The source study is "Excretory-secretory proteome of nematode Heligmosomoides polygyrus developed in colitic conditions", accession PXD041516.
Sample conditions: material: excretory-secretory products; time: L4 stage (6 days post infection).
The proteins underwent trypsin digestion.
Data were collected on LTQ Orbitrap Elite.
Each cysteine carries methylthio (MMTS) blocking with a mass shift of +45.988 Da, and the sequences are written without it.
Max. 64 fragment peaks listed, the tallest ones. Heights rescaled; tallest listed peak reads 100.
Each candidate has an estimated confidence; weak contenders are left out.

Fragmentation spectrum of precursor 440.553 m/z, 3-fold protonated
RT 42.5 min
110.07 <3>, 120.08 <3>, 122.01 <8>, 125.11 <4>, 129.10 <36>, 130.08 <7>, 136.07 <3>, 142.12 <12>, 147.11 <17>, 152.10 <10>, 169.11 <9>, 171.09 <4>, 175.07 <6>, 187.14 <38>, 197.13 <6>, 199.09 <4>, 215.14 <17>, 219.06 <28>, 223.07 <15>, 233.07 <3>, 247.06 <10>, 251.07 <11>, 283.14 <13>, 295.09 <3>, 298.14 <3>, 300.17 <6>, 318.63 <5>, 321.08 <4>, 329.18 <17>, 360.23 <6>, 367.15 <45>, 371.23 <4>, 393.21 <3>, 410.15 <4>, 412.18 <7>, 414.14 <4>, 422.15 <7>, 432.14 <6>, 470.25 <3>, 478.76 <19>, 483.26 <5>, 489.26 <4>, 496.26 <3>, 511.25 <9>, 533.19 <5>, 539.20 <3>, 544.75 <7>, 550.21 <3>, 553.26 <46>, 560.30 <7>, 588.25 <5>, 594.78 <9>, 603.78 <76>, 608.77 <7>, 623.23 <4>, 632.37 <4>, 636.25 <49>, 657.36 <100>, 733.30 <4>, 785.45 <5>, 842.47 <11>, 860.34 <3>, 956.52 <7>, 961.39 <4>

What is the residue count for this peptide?
Length: 12 residues.

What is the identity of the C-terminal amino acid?
Lysine [K].

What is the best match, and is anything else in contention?
  LTCNGKPAENVK (99%)

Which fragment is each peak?
657.36 y6 | 603.78 y11++ | 553.26 y10++ | 187.14 a2 | 129.10 y1-H2O | 478.76 y9++ | 329.18 y6++ | 147.11 y1 | 215.14 b2 | 842.47 y8 | 511.25 int. PAENV | 594.78 y11-H2O++ | 412.18 int. PAEN | 956.52 y9 | 544.75 y10-NH3++ | 560.30 y5 | 360.23 y3 | 300.17 int. NGK | 785.45 y7 | 470.25 y9-NH3++ | 298.14 int. PAE